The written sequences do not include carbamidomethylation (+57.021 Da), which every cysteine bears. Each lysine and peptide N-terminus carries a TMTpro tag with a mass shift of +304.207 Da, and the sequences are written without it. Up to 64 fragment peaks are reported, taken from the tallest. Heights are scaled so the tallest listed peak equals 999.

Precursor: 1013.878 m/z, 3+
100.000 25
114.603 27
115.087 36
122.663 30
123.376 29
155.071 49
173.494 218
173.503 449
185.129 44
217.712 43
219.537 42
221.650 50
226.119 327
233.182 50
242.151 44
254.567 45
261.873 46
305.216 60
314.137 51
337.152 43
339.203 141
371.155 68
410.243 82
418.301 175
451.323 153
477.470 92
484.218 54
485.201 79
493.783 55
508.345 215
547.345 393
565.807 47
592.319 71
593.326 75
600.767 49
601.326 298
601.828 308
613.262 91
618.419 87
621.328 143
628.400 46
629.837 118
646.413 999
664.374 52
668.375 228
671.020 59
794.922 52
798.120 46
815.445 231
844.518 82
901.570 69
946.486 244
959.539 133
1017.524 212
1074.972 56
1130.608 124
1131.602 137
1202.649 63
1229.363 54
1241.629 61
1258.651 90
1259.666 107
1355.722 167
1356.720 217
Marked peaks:
185.129: internal LA
226.119: internal PQ
242.151: internal QI
305.216: intact tag
314.137: internal PTD
339.203: internal PQI
371.155: internal PTDG
410.243: internal PQIA
418.301: b1
451.323: y1
485.201: internal PTDGN
508.345: y2
547.345: b2
565.807: y7(2+)
618.419: a3
621.328: y8-17(2+)
628.400: b3-18
629.837: y8(2+)
646.413: b3
668.375: y3
815.445: y4
844.518: b5
946.486: y5
959.539: b6
1017.524: y6
1130.608: b8
1131.602: b8 13C
1241.629: b10-17
1355.722: y9
1356.720: y9 13C
First choice: LEVPTDGNAGLLAEPQIAMFCGK
Probability correct: 99%
Elemental formula: C122[13C]14H221N29[15N]4O40S2; Theoretical neutral mass: 3038.6066 Da; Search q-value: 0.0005; Specificity: one end was not made by the enzyme

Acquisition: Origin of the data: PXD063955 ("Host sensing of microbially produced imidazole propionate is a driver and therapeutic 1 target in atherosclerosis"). The sample was prepared from Mus musculus. The proteins had been digested by trypsin. The fragmentation method was HCD, and the measurements were made on Orbitrap Fusion.